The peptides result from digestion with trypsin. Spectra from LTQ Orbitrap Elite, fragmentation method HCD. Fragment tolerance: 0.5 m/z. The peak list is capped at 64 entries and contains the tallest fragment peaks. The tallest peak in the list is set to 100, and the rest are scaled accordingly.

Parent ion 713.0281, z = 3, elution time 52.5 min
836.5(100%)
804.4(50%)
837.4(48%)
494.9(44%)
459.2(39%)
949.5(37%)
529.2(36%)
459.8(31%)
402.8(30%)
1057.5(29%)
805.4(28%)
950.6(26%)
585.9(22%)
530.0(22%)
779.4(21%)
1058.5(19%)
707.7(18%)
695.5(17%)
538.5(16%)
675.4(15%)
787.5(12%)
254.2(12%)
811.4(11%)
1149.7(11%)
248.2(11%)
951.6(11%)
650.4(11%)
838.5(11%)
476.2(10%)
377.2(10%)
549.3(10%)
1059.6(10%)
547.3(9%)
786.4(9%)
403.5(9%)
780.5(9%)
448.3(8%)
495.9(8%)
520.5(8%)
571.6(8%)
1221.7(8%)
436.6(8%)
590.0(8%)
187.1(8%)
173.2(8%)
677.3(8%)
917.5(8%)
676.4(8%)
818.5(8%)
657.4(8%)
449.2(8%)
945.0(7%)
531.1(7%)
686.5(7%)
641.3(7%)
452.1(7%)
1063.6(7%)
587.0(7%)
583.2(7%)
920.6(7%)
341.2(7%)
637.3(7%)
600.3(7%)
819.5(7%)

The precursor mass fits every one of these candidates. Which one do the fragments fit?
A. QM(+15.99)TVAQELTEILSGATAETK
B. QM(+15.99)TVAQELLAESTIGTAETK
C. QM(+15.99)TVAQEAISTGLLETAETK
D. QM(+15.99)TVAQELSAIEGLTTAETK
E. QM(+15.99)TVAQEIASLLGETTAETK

E, i.e. QM(+15.99)TVAQEIASLLGETTAETK.

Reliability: 99%
Fragment ions:
| m/z | ion |
|---|---|
| 248.2 | y2 |
| 377.2 | b3 or y3 |
| 402.8 | b7²⁺ |
| 448.3 | y4 |
| 459.2 | b4-NH3 or b8²⁺ |
| 476.2 | b4 |
| 494.9 | b9²⁺ |
| 529.2 | b10-H2O²⁺ or b5-H2O |
| 538.5 | b10²⁺ |
| 547.3 | b5 |
| 549.3 | y5 |
| 585.9 | b11-H2O²⁺ |
| 650.4 | y6 |
| 657.4 | b6-H2O |
| 675.4 | b6 |
| 676.4 | b6 13C |
| 779.4 | y7 |
| 780.5 | y7 13C |
| 786.4 | b7-H2O |
| 804.4 | b7 |
| 805.4 | b7 13C |
| 818.5 | y8-H2O |
| 836.5 | y8 |
| 837.4 | y8 13C |
| 917.5 | b8 |
| 949.5 | y9 |
| 950.6 | y9 13C |
| 1057.5 | b10-H2O |
| 1058.5 | b10-H2O 13C |
| 1149.7 | y11 |